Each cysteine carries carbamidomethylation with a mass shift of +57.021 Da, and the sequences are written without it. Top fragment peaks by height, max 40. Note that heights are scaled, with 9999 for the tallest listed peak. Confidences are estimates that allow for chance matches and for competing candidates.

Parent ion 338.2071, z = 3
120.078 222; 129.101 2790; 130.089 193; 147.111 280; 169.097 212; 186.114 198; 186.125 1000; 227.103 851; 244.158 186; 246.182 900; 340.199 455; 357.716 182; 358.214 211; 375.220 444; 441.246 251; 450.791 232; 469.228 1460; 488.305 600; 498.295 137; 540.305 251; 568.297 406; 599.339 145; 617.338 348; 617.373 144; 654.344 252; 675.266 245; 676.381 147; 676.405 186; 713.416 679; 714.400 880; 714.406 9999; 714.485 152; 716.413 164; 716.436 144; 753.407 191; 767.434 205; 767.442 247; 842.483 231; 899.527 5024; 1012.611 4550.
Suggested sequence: IGKPEIEVK
Certainty: 99%
Other candidates: none in contention
Mods: none | Backbone bonds with an ion: 7 of 8 | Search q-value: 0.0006 | Order taken from the database: P4-E5
Peaks accounted for:
120.078 222 "none"; 129.101 2790 "y1-H2O"; 130.089 193 "none"; 147.111 280 "y1"; 169.097 212 "none"; 186.114 198 "none"; 186.125 1000 "internal GK"; 227.103 851 "internal PE"; 244.158 186 "none"; 246.182 900 "y2"; 340.199 455 "none"; 357.716 182 "none"; 358.214 211 "none"; 375.220 444 "y3"; 441.246 251 "none"; 450.791 232 "none"; 469.228 1460 "internal PEIE"; 488.305 600 "y4"; 498.295 137 "none"; 540.305 251 "none"; 568.297 406 "internal PEIEV"; 599.339 145 "y5-H2O"; 617.338 348 "none"; 617.373 144 "none"; 654.344 252 "none"; 675.266 245 "none"; 676.381 147 "none"; 676.405 186 "none"; 713.416 679 "none"; 714.400 880 "none"; 714.406 9999 "y6"; 714.485 152 "none"; 716.413 164 "none"; 716.436 144 "none"; 753.407 191 "none"; 767.434 205 "b7"; 767.442 247 "none"; 842.483 231 "y7"; 899.527 5024 "y8"; 1012.611 4550 "none".

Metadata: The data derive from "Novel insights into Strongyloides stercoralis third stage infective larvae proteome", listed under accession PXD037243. Species: Strongyloides stercoralis. Sample details: material: infective third-stage larvae (iL3); time: 3 days agar plate culture; extract: RapiGest SF in TEAB lysate, tryptic digest. Proteins were subjected to digestion with trypsin. The experiment used TripleTOF 5600 as its mass spectrometer.